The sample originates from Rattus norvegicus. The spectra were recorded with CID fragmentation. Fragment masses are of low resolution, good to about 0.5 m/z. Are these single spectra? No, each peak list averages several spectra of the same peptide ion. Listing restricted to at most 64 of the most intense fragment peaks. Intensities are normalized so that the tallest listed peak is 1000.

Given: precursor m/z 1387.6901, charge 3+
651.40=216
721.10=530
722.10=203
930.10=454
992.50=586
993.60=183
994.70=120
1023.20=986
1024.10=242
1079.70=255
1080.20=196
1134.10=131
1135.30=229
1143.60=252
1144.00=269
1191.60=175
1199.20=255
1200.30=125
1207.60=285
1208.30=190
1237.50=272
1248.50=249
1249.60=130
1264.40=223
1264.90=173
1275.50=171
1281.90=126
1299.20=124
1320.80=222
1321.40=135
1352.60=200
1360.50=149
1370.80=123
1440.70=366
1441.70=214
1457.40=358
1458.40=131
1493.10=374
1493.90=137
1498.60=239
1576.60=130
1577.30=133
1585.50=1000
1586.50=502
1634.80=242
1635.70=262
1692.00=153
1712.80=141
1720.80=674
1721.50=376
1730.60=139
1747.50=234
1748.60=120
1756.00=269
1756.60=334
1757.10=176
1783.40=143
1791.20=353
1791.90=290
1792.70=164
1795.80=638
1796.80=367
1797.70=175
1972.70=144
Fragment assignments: y12 (1440.70) | y12^2 (721.10) | y18^2 (1023.20) | y19^2 +I (1079.70) | y20^2 +Q (1144.00) | y21^2 +Q (1207.60) | y22^2 +L (1264.40) | y23^2 +L (1320.80) | y26^2 +SGE (1457.40) | y27^2 +A (1493.10) | y29^2 +GQ (1585.50) | y31^2 +NV (1692.00) | y33^2 +AG (1756.00) | y34^2 +A (1791.20) | y35^3 +Q (1237.50) | b6 (651.40) | b10 (992.50) | b13 +GQA (1248.50) | b37^2 (1972.70) | b17 or y30^2 (1634.80) | y32^2 or b33-H2O^2 (1720.80) | b10+i (993.60) | b13+i (1249.60) | y12+i (1441.70)
Match: Q(pyro)NLLQAAGNVGQASGELLQQIGESDTDPHFQDILMQLAK (fairly confident)
Modified residues: cyclisation to pyroglutamate on Q1 | Theoretical neutral mass: 4160.0484 Da | Cleavages seen: 15 of 38 | Order not fixed by the main ion series: Q1-L4, A7-G8, N9-V10, G11-Q12, S14-E16, G22-D27, P28-L37, A38-K39